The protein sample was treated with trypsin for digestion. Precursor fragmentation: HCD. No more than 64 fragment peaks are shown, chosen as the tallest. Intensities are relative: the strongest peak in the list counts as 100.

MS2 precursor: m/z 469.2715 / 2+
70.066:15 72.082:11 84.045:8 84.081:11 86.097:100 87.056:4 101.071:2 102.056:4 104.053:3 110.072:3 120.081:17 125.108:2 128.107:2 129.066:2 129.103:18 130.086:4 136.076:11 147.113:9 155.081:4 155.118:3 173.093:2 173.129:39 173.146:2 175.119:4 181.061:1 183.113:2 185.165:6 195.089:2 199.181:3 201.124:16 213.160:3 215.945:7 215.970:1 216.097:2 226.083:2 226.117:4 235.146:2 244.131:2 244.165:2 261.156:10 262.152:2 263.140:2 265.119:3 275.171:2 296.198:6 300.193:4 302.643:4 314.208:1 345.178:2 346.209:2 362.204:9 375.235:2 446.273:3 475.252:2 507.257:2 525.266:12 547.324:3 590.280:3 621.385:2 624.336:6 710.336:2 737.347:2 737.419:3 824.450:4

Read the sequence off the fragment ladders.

Precursor m/z = 469.2715, charge = 2+, neutral mass = 936.528 Da.

In the y series, reading runs from the C-terminus and begins at water plus a proton (19.018):
y1 147.113: +128.095 = K
y2 261.156: +114.043 = N
y3 362.204: +101.048 = T
y4 525.266: +163.062 = Y
y5 624.336: +99.070 = V
y6 737.419: +113.083 = L/I
y7 824.450: +87.031 = S
Last y ion to MH+: 113.09 = L/I

Reading the b ions from the N-terminus, with a proton (1.007) as the start:
b2 201.124: +200.117 = a gap, perhaps L/I + S, or T + V
b3 314.208: +113.084 = L/I

The peptide that matches is LSLVYTNK, with a calculated mass of 936.528 Da. These steps cannot tell L from I.

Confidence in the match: 0.99
Ions assigned: 147.113 y1 +K | 261.156 y2 +N | 362.204 y3 +T | 525.266 y4 +Y | 263.140 y4(2+) | 624.336 y5 +V | 737.419 y6 +L | 824.450 y7 +S | 201.124 b2 +LS | 314.208 b3 +L | 129.103 y1-H2O | 130.086 y1-NH3 | 244.131 y2-NH3 | 345.178 y3-NH3 | 507.257 y4-H2O | 183.113 b2-H2O | 296.198 b3-H2O | 173.129 a2 | 185.165 int(LV-CO) | 213.160 int(LV) | 216.097 int(TN) | 265.119 int(YT) | 300.193 int(SLV) | 72.082 imm(V) | 84.081 imm(K-NH3) | 86.097 imm(L/I) | 87.056 imm(N) | 136.076 imm(Y)